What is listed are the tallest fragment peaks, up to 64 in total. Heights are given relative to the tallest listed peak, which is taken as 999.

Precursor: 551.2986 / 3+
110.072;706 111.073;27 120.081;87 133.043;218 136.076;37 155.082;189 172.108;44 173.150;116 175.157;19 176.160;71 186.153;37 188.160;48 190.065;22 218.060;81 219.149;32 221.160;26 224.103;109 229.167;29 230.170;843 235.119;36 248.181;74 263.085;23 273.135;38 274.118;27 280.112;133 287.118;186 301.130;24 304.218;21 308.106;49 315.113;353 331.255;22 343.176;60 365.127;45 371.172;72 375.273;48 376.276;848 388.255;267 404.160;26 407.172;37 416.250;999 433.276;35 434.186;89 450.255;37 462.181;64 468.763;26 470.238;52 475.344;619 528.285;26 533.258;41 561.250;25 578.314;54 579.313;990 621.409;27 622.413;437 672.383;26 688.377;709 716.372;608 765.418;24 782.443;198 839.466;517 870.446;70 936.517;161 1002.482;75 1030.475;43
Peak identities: imm(H) at 110.072 | imm(F) at 120.081 | imm(C(cam)) at 133.043 | imm(Y) at 136.076 | PG internal at 155.082 | GC[Carbamidomethyl]-28 internal at 190.065 | GC[Carbamidomethyl] internal at 218.060 | whole tag at 230.170 | HP internal at 235.119 | YH-28 internal at 273.135 | C[Carbamidomethyl]F-28 internal at 280.112 | YH internal at 301.130 | C[Carbamidomethyl]F internal at 308.106 | PGC[Carbamidomethyl] internal at 315.113 | GC[Carbamidomethyl]F internal at 365.127 | y1 at 376.276 | a1 at 388.255 | C[Carbamidomethyl]FV internal at 407.172 | b1 at 416.250 | PGC[Carbamidomethyl]F internal at 462.181 | y6^2 at 468.763 | y2 at 475.344 | PGC[Carbamidomethyl]FV internal at 561.250 | b2 at 579.313 | y3 at 622.413 | a3 at 688.377 | b3 at 716.372 | y4-17 at 765.418 | y4 at 782.443 | y5 at 839.466 | b5 at 870.446 | y6 at 936.517 | a6 at 1002.482 | b6 at 1030.475
Best hit: [TMT6plex]-WYHPGC[Carbamidomethyl]FVK[TMT6plex]
Conf.: 0.99
Other contenders: none in contention
Modifications: a TMT 6/10/11-plex tag on the N-terminus, carbamidomethylation on C6 and a TMT 6/10/11-plex tag on K9
Elemental formula: C74[13C]8H116N16[15N]2O16S
Intensity explained: 86%
Bond coverage: 8 of 8
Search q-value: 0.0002
From protein: Poly [ADP-ribose] polymerase 1 (PARP1, P09874)
Protein positions: 157-165
Organism: Homo sapiens
Order taken from the database: none

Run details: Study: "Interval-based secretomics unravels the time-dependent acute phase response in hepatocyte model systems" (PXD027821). organism=Homo sapiens. Sample details: material: secretome (cell culture supernatant). Digestion was done with trypsin. Measured on Q Exactive.